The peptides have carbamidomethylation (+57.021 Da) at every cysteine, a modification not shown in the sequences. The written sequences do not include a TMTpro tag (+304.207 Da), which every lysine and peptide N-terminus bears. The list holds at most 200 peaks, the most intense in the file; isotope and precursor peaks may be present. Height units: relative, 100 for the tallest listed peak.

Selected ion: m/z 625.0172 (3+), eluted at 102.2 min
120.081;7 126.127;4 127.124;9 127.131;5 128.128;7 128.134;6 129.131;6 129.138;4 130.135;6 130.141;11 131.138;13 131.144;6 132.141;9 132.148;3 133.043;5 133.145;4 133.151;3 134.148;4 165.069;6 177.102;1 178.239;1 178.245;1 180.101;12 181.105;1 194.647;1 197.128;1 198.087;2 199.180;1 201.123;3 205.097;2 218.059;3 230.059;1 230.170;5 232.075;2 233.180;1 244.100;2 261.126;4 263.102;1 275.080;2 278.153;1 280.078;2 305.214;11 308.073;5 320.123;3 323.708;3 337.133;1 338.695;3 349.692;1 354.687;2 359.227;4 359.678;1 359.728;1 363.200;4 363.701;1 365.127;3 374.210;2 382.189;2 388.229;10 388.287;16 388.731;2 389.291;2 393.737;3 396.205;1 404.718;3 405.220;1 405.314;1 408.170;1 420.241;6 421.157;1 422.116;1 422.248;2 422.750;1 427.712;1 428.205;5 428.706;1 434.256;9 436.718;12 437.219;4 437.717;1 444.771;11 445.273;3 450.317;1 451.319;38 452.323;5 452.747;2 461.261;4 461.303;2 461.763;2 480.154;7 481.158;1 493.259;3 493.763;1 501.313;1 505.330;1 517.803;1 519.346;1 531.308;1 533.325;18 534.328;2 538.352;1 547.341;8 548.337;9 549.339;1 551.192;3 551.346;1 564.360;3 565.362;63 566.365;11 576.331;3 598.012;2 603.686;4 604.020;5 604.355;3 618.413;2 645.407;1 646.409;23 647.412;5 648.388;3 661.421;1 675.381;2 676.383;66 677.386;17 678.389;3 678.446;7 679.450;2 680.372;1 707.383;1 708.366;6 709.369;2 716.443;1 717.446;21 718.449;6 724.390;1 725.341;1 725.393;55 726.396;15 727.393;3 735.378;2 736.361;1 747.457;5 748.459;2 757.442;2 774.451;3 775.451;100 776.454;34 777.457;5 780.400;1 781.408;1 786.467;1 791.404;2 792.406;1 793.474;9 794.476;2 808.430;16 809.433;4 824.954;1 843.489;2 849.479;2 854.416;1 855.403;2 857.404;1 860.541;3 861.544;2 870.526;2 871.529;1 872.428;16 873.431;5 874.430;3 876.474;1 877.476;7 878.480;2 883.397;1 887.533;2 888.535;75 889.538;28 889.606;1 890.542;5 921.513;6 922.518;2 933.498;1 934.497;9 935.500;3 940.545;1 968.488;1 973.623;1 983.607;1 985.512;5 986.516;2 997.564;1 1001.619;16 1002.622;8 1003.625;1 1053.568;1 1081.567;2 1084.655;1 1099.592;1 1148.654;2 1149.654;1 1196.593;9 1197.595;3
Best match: ELEVLLM[+15.9949]CNK, very high, 99%
Elemental formula: C69[13C]14H143N15[15N]4O24S2; Calculated monoisotopic mass: 1872.0346 Da; Intensity explained: 72%; Protein match: Large ribosomal subunit protein eL32 (RPL32, P62910); Protein positions: 84-93; Precursor neutral mass: 1872.030 Da; Residues the ladder does not order: none
Explained peaks: 775.45 = b4, 888.54 = b5, 676.38 = b3, 565.36 = y2, 725.39 = y3, 451.32 = y1, 776.45 = b4 M+1, 889.54 = b5 M+1, 677.39 = b3 M+1, 808.43 = y4-CH4SO, 1001.62 = b6, 872.43 = y4, 726.40 = y3 M+1, 131.14 = reporter, 436.72 = y4++, 305.21 = whole tag, 130.14 = reporter, 566.37 = y2 M+1, 548.34 = y2-NH3, 434.26 = b1, 127.12 = reporter, 132.14 = reporter, 547.34 = b2, 1002.62 = b6 M+1, 128.13 = reporter, 131.14 = reporter, 130.14 = reporter, 708.37 = y3-NH3, 129.13 = reporter, 128.13 = reporter, 921.51 = y5-CH4SO, 308.07 = internal-M[+15.9949]C, 873.43 = y4 M+1, 890.54 = b5 M+2, 133.04 = C(cam) immonium, 604.02 = prec-CH4SO+++ M+1, 985.51 = y5, 747.46 = a4, 127.13 = reporter, 777.46 = b4 M+2, 428.21 = y4-NH3++, 452.32 = y1 M+1, 133.15 = reporter, 134.15 = reporter, 126.13 = reporter, 129.14 = reporter, 809.43 = y4-CH4SO M+1, 603.69 = prec-CH4SO+++, 363.20 = y3++, 437.22 = y4++ M+1, 461.26 = y5-CH4SO++, 261.13 = internal-LM[+15.9949], 404.72 = y4-CH4SO++, 132.15 = reporter, 493.26 = y5++, 604.36 = prec-CH4SO+++ M+2, 727.39 = y3 M+2, 648.39 = a3, 874.43 = y4 M+2, 678.39 = b3 M+2, 133.15 = reporter, 860.54 = a5, 922.52 = y5-CH4SO M+1, 1148.65 = b7, 354.69 = y3-NH3++, 855.40 = y4-NH3, 748.46 = a4 M+1, 757.44 = b4-H2O, 709.37 = y3-NH3 M+1, 461.76 = y5-CH4SO++ M+1, 1081.57 = y6-NH3, 870.53 = b5-H2O, 861.54 = a5 M+1, 374.21 = internal-LLM[+15.9949], 986.52 = y5 M+1, 275.08 = internal-CN, 280.08 = internal-M[+15.9949]C-CO, 428.71 = y4-NH3++ M+1, 1003.63 = b6 M+2, 422.12 = internal-M[+15.9949]CN, 973.62 = a6, 405.22 = y4-CH4SO++ M+1, 1084.66 = b7-CH4SO, 437.72 = y4++ M+2, 519.35 = a2, 854.42 = y4-H2O, 983.61 = b6-H2O, 1149.65 = b7 M+1, 549.34 = y2-NH3 M+1, 707.38 = y3-H2O, 421.16 = internal-LM[+15.9949]C, 363.70 = y3++ M+1, 493.76 = y5++ M+1, 968.49 = y5-NH3, 871.53 = b5-H2O M+1

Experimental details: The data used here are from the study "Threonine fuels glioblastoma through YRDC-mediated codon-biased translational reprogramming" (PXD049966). Source organism: Homo sapiens. Sample conditions: strain: GSC456; material: glioblastoma stem cells; health: glioblastoma; fraction: 04. The protease used was trypsin. Fragmentation: HCD; instrument: Orbitrap Fusion Lumos.